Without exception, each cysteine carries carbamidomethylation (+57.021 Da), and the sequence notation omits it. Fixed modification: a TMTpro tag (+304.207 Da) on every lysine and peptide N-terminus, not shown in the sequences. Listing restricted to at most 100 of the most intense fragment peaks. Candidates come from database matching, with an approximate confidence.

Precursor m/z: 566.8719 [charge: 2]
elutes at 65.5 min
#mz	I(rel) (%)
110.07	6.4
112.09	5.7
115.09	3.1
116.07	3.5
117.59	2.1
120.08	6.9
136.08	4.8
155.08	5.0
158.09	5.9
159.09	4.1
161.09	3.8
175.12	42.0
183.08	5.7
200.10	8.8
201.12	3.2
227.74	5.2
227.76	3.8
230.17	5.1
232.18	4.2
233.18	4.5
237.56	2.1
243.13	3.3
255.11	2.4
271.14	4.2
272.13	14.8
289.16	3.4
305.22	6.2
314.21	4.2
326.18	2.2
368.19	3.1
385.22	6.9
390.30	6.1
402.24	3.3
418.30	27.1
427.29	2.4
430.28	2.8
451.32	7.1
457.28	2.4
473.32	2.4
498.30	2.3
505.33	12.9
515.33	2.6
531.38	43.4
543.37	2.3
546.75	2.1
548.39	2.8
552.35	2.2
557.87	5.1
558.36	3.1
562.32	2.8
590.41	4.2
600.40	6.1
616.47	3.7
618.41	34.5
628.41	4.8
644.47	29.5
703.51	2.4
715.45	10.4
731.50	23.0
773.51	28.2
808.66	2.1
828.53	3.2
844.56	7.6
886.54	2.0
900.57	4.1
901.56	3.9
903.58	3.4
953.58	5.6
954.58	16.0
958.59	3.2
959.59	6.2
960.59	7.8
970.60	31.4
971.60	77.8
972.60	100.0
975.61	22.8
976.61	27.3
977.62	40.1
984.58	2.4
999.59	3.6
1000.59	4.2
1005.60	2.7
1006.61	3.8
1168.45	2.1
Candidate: LSLILNR
ID confidence: uncertain
Could also be: LSLIINR (outside chance); ISILINR (outside chance)
These differ only by I and L, which have the same mass.
Precursor neutral mass: 1131.729 Da
Peak annotations (first sequence): 112.09 = imm. R-NH3, 158.09 = y1-NH3, 175.12 = y1, 272.13 = y2-NH3, 289.16 = y2, 305.22 = whole tag, 314.21 = internal SLI, 385.22 = y3-NH3, 390.30 = a1, 402.24 = y3, 418.30 = b1, 427.29 = internal SLIL, 498.30 = y4-NH3, 505.33 = b2, 515.33 = y4, 557.87 = precursor-H2O^2, 558.36 = precursor-NH3^2, 590.41 = a3, 600.40 = b3-H2O, 618.41 = b3, 628.41 = y5, 703.51 = a4, 715.45 = y6, 731.50 = b4

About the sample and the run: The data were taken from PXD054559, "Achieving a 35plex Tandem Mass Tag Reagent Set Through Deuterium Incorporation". The sample is from Homo sapiens. The study extends TMTpro isobaric tagging to a 35-plex set by adding deuterium-containing reporter variants, normalising non-deuterated and deuterated channels as separate sub-plexes joined by a bridge channel. The approach was applied to compare protein expression between human cell lines and to a cysteine chemoproteomics experiment for compounds binding Pin1 cysteine-113. The digestion used trypsin. Peptides were fragmented with HCD.